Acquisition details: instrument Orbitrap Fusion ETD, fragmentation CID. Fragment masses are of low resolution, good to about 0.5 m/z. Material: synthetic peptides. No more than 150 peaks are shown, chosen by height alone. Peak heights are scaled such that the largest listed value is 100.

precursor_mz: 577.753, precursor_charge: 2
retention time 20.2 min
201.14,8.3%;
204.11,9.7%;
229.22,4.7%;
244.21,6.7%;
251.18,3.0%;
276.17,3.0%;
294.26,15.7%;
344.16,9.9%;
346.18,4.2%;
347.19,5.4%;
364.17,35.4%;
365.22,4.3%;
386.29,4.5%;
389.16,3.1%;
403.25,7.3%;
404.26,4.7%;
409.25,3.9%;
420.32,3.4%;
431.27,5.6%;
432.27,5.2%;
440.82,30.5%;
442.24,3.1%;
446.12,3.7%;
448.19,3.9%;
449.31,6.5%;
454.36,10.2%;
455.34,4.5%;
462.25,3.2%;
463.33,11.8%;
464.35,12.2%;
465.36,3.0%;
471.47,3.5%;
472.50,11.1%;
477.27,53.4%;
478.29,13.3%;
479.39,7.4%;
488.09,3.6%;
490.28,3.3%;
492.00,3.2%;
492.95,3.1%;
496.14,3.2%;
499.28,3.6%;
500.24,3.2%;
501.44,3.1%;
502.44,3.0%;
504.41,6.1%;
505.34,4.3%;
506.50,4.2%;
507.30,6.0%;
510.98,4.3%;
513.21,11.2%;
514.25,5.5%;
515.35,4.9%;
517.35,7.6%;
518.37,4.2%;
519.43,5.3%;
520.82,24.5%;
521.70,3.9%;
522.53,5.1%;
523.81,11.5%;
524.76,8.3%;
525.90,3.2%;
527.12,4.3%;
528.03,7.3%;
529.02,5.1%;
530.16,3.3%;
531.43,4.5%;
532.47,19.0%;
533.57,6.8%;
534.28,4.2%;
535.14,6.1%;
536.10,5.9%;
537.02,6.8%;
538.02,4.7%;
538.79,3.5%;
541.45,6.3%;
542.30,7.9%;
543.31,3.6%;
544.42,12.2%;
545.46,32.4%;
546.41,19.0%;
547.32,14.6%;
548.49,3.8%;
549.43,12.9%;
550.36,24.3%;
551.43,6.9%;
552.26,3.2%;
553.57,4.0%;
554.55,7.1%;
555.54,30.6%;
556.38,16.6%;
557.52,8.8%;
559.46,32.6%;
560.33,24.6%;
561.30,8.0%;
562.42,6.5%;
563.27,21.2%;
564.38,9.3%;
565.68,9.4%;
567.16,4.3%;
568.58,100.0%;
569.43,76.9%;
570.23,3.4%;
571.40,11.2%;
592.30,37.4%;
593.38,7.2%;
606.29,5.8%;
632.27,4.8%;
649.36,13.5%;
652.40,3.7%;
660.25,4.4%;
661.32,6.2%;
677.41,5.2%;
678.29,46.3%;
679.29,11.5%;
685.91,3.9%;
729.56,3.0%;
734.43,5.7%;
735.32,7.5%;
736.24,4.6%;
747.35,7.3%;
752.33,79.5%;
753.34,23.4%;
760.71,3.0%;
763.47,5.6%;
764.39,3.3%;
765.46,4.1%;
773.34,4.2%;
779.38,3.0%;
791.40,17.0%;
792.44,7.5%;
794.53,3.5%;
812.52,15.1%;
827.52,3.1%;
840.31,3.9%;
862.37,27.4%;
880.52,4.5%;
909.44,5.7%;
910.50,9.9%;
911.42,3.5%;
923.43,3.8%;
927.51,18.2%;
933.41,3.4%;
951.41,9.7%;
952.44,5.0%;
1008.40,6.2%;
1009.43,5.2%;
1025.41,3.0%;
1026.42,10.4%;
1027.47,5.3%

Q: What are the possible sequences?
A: (pyro)-QYKC(cam)DIC(cam)GK
Confidence in the match: 0.99

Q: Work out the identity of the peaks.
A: 204.11 [y2], 364.17 [y3], 477.27 [y4], 592.30 [y5], 752.33 [y6], 440.82 [y7²⁺], 403.25 [b3], 563.27 [b4], 678.29 [b5], 791.40 [b6], 951.41 [b7], 1008.40 [b8], 346.18 [y3-H2O], 347.19 [y3-NH3], 735.32 [y6-NH3], 862.37 [y7-H2O], 1026.42 [y8-NH3], 660.25 [b5-H2O], 773.34 [b6-H2O], 933.41 [b7-H2O], 568.58 [prec-H2O²⁺], 365.22 [y3 13C], 478.29 [y4 13C], 564.38 [b4 13C], 593.38 [y5 13C], 679.29 [b5 13C], 736.24 [y6-NH3 13C], 753.34 [y6 13C], 792.44 [b6 13C], 952.44 [b7 13C], 1027.47 [y8-NH3 13C]